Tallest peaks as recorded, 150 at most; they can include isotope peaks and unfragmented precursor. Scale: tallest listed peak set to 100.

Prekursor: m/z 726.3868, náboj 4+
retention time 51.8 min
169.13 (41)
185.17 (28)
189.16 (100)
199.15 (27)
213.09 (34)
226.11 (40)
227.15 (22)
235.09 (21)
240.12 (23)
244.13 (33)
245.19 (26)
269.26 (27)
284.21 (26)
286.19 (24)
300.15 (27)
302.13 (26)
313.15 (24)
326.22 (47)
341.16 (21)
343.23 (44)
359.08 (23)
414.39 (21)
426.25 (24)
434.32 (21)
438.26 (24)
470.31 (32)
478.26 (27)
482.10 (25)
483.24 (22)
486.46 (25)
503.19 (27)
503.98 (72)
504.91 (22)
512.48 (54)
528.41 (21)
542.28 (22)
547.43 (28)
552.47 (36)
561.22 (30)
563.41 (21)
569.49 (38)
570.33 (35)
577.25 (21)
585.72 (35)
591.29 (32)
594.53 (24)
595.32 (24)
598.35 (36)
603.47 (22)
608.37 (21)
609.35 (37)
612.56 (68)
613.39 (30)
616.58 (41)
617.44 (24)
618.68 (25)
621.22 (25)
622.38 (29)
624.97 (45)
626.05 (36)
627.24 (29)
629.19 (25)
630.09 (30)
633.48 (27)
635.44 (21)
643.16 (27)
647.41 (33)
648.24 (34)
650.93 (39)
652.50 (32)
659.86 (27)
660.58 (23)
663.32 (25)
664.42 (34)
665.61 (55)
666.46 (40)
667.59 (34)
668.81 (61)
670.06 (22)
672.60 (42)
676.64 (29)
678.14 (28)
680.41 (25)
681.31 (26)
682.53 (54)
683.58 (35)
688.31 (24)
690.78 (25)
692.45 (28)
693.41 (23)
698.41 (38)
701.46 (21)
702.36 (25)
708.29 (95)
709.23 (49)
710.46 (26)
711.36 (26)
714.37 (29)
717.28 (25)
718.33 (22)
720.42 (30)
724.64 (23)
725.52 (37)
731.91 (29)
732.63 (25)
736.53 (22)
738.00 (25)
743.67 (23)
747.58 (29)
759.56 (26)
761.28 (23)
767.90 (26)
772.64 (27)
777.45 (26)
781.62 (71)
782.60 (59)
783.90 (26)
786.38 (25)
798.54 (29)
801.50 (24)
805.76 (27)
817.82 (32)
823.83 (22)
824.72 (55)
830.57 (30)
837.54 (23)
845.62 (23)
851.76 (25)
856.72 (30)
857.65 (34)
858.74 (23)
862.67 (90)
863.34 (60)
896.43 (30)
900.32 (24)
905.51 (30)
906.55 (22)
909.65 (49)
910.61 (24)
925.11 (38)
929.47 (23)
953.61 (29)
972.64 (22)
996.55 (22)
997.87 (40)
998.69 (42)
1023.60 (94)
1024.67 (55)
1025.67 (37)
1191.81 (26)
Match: WRPLVEKNPQSILKPHAPTYNDEGL
How sure: 98%
Calculated mass: 2901.5137 Da
Error: +1.5 ppm
Matched intensity: 14%
Backbone bonds with an ion: 7 of 24
Species: Mus musculus
Measured neutral mass: 2901.518 Da
Order taken from the database: W1-R2, P3-V5, E6-K7, P9-Q10, S11-K14, P15-E23, G24-L25
Assigned peaks:
m/z 189.16: y2
m/z 300.15: y3-H2O
m/z 343.23: b2
m/z 512.48: b8++
m/z 624.97: b10++
m/z 635.44: b5-NH3
m/z 652.50: b5
m/z 781.62: b13++ or b6
m/z 845.62: b14++
m/z 909.65: b7
m/z 910.61: b7 isotope
m/z 997.87: y18++ or b17++
m/z 1023.60: b8
m/z 1024.67: b8 isotope

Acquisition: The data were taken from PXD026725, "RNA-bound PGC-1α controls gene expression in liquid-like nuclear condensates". Sample organism: Mus musculus. Cleaved with trypsin. Low-resolution MS/MS; allow 0.5 m/z on fragment masses.